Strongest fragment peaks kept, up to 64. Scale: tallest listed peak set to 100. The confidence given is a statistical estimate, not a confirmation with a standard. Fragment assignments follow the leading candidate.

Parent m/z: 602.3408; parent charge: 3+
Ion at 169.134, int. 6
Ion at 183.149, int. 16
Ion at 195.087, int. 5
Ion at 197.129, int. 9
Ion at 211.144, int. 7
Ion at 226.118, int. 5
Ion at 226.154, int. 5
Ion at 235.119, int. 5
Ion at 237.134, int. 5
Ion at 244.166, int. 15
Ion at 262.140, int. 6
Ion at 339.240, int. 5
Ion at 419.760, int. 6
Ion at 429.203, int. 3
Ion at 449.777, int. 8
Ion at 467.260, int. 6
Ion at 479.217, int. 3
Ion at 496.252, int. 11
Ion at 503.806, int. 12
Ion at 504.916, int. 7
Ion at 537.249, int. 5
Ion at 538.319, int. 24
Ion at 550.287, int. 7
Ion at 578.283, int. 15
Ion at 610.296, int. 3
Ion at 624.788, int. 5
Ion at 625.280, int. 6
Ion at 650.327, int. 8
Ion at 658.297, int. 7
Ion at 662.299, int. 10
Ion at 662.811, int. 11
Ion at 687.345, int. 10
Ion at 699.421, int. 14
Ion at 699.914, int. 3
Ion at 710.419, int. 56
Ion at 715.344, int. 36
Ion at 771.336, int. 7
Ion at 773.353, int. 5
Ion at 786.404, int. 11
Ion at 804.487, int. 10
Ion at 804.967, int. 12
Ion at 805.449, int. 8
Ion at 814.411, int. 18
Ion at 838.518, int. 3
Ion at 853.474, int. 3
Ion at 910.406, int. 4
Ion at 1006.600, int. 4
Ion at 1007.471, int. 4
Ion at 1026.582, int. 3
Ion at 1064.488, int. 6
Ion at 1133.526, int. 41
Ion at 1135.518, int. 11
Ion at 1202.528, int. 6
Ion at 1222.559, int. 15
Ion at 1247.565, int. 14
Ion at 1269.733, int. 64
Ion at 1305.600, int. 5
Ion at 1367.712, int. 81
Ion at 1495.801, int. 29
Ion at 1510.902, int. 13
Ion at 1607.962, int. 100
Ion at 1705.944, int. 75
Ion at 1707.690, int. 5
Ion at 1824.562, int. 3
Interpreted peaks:
- y2 +PK, 244.166
- y6, 710.419
- y7 +K, 838.518
- y7++, 419.760
- y9 +PA, 1006.600
- y9++, 503.806
- y12 +PPS(ph), 1367.712
- y13 +K, 1495.801
- y15 +PI, 1705.944
- y15++, 853.474
- b2 +VP, 197.129
- y2-H2O, 226.154
- y10-H3PO4++, 538.319
- y12-H3PO4, 1269.733
- y13-H3PO4++, 699.421
- y14-H3PO4, 1510.902
- y15-H3PO4, 1607.962
- y15-H3PO4++, 804.487
- b4-NH3++, 211.144
- a2, 169.134
- PQ internal, 226.118
- PIK internal, 339.240
- PQLQ internal, 467.260
- PPS(ph)PAK internal, 658.297
Top candidate: VPIKPPS(ph)PAKPQLQPK
How sure: high, 99%
Mass error: -0.4 ppm
Matched intensity: 60%
Bond coverage: 8 of 15
Protein: Synapsin-1 (LOC113054931, A0A6P6KYS6)
Location: 580-595
Neutral mass: 1804.001 Da

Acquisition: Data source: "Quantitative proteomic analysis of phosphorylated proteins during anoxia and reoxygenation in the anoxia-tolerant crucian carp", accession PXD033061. This sample is of Carassius carassius origin. Conditions of this sample: material: brain; extract: phosphopeptides (TiO2 enrichment). Digestion was done with trypsin. The measurements were made on Q Exactive.